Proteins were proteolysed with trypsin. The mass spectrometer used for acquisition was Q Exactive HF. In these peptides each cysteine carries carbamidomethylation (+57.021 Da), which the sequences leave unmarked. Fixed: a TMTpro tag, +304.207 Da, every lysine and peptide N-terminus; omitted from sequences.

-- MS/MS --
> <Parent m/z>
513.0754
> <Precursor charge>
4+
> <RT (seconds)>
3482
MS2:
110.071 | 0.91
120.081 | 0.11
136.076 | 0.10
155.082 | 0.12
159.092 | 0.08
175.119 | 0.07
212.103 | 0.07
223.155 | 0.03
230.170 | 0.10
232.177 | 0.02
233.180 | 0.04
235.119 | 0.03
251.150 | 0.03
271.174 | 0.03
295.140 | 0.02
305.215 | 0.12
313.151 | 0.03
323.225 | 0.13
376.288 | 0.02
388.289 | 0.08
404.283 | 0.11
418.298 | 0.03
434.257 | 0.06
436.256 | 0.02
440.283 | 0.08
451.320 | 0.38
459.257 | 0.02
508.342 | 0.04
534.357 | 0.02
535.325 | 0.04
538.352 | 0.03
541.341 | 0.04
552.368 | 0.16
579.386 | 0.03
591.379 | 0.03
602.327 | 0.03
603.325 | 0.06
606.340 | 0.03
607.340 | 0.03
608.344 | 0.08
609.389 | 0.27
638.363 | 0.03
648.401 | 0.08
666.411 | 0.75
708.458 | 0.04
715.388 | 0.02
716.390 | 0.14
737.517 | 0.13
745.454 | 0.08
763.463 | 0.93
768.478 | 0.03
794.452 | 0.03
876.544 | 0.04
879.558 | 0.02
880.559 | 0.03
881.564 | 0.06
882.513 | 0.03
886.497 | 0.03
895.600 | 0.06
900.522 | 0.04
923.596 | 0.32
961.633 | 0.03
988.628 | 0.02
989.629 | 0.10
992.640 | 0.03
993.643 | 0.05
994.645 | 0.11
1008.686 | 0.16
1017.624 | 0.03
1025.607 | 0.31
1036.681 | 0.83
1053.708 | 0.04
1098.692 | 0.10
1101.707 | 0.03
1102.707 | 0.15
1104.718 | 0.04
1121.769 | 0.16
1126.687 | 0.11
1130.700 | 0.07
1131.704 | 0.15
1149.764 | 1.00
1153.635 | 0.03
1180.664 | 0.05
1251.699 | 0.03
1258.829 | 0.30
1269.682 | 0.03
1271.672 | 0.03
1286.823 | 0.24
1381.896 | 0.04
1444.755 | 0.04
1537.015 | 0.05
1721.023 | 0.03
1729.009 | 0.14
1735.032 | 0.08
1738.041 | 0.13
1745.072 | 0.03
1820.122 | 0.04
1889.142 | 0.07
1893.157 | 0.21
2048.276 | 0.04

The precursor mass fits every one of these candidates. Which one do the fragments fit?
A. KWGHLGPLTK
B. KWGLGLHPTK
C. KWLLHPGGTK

C, namely KWLLHPGGTK.

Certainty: near certain, 99%
Assigned peaks: imm(H) = 110.071; internal PG = 155.082; imm(W) = 159.092; internal PGG = 212.103; internal LH-CO = 223.155; internal HP = 235.119; internal LH = 251.150; whole tag = 305.215; internal PGGT = 313.151; y(1) = 451.320; y(2)-H2O = 534.357; y(2) = 552.368; y(3)-H2O = 591.379; y(3) = 609.389; y(4)-H2O = 648.401; y(4) = 666.411; b(1) = 737.517; y(5)-H2O = 745.454; y(5) = 763.463; y(6)-H2O = 882.513; a(2) = 895.600; y(6) = 900.522; b(2) = 923.596; a(3) = 1008.686; b(3) = 1036.681; a(4) = 1121.769; y(8) = 1126.687; b(4) = 1149.764; a(5) = 1258.829; b(5) = 1286.823